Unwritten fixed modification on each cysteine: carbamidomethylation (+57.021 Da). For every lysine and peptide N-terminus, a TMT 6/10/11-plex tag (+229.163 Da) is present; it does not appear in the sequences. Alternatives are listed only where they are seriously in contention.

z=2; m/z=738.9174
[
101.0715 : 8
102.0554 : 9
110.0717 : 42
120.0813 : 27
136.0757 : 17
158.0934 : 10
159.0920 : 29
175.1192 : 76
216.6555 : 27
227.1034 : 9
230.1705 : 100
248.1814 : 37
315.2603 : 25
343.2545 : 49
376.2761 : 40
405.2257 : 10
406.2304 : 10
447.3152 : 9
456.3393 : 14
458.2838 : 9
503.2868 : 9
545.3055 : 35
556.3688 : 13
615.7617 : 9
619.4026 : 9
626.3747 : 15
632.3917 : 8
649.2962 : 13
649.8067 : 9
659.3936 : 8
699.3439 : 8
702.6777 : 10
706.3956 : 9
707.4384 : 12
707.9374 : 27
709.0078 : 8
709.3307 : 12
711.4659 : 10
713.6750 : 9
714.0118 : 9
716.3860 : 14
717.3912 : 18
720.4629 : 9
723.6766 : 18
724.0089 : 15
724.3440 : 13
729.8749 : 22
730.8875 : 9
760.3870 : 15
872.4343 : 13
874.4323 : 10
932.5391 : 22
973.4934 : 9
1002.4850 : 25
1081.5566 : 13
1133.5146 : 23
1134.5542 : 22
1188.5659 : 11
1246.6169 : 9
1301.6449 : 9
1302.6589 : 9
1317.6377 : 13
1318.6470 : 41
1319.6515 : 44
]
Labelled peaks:
| m/z | ion |
|---|---|
| 175.1192 | y1 +R |
| 545.3055 | y5 |
| 343.2545 | b1 +I |
| 456.3393 | b2 +L |
| 619.4026 | b3 +Y |
| 932.5391 | b6 +TPD |
| 158.0934 | y1-NH3 |
| 315.2603 | a1 |
| 136.0757 | Imm-Y |
| 230.1705 | cleaved tag |
Proposed peptide: ILYTPDTPATR [0.99]
Elemental formula: C64[13C]4H110N15[15N]O20; Precursor error: +1.1 ppm; Explained intensity: 30%; Cleavages seen: 5 of 10; Protein: P-type phospholipid transporter (Abca1, A0A8I5ZLK5); Protein positions: 383-393; Organism: Rattus norvegicus; Observed mass: 1475.820 Da; Stretches of unproven order: T4-D6, T7-T10

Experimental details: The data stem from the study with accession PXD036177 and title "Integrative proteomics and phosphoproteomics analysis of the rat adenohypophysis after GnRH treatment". Organism of origin: Rattus norvegicus. Recorded for this sample: material: adenohypophysis; multiplexed conditions: negative control and GnRH (gonadorelin) treated. The peptides result from digestion with trypsin. These are HCD spectra acquired on Q Exactive HF.